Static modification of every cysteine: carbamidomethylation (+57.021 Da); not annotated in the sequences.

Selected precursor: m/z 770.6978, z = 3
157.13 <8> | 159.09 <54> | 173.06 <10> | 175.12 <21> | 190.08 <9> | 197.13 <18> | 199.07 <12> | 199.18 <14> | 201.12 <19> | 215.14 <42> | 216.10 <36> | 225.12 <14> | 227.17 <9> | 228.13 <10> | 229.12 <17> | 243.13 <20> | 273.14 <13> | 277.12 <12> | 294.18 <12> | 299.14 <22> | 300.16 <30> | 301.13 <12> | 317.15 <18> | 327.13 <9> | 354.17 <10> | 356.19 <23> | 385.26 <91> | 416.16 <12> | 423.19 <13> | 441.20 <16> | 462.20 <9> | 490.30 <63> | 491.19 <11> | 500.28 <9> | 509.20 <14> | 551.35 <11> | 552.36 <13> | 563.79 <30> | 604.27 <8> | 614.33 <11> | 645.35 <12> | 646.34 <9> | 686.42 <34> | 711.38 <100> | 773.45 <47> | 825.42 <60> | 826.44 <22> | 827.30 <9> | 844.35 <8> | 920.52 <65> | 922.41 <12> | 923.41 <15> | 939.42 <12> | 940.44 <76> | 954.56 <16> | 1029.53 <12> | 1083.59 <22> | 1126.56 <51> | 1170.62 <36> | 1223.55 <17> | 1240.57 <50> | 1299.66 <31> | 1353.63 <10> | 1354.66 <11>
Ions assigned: {"159.09": "imm(W)", "175.12": "y1", "199.07": "b2-17", "199.18": "internal LI-28", "201.12": "internal SL", "216.10": "b2", "227.17": "internal LI", "228.13": "internal IN", "273.14": "internal NW-28", "299.14": "b3-18", "301.13": "internal NW", "317.15": "b3", "327.13": "internal YY", "356.19": "y6^2", "385.26": "y3", "416.16": "internal NWD", "462.20": "b4-18", "500.28": "y4", "614.33": "y5", "711.38": "y6", "825.42": "y7", "844.35": "b7", "939.42": "b8-18", "940.44": "y8", "1223.55": "y10-17", "1240.57": "y10"}
Top candidate: TNTYYNSLINWDNPNDPIR 99%
PTMs: none
Molecular formula: C102H148N28O34
Monoisotopic mass: 2309.0713 Da
Precursor mass error: +0.1 ppm
Share of listed intensity explained: 48%
Cleavages seen: 11 of 18
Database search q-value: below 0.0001
Source protein: Putative L-lysine 2,3-aminomutase aq_1632 (aq_1632, O67554)
Location: 36-54

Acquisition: Biological source: Aquifex aeolicus. The sample was digested using trypsin. Run on Q Exactive, fragmented with HCD.